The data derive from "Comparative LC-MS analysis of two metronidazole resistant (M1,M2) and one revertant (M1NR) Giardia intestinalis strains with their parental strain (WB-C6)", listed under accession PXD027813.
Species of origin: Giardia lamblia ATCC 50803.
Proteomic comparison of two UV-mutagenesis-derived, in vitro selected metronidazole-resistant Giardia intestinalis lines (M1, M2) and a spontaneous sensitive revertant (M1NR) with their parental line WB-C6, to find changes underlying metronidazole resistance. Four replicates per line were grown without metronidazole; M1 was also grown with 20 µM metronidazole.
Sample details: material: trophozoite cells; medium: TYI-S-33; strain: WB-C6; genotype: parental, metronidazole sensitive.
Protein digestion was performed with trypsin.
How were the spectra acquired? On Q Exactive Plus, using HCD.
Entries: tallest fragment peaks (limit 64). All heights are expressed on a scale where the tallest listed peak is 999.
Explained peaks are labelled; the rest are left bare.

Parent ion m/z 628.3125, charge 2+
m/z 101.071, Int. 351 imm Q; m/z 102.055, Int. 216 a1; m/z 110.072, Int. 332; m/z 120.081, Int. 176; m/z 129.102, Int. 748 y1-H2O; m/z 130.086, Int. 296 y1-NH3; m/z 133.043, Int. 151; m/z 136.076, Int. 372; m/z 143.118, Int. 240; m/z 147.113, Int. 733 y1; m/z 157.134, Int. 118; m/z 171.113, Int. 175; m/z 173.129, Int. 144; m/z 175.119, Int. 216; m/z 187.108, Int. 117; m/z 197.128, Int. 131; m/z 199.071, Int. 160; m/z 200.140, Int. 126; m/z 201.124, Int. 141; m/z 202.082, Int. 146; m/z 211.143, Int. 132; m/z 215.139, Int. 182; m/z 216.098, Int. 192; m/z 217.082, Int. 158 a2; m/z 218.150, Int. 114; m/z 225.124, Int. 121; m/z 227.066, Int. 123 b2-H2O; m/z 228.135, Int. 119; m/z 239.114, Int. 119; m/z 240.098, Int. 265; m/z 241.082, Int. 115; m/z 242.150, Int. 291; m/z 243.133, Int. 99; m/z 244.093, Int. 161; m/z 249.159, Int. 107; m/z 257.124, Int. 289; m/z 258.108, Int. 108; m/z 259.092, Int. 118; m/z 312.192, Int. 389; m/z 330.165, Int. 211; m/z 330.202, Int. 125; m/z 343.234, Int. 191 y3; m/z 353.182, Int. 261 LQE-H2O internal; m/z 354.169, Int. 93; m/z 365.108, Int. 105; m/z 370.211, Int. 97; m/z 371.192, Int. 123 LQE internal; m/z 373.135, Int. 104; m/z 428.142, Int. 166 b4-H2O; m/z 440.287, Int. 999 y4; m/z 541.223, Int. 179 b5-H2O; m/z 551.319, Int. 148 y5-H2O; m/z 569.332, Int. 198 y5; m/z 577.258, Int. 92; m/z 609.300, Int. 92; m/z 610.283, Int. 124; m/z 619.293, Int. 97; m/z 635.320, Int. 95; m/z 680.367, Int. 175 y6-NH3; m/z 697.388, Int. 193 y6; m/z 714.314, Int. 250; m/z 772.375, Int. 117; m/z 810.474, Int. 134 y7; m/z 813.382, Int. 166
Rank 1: EDSNLQEPPVK - secure
Mods: none | Chemical formula: C53H86N14O21 | Calculated mass: 1254.6092 Da | Error: +1.0 ppm | Bond coverage: 6 of 10 | Taxon: Giardia intestinalis | Precursor neutral mass: 1254.610 Da | Residues the ladder does not order: E1-N4, P9-V10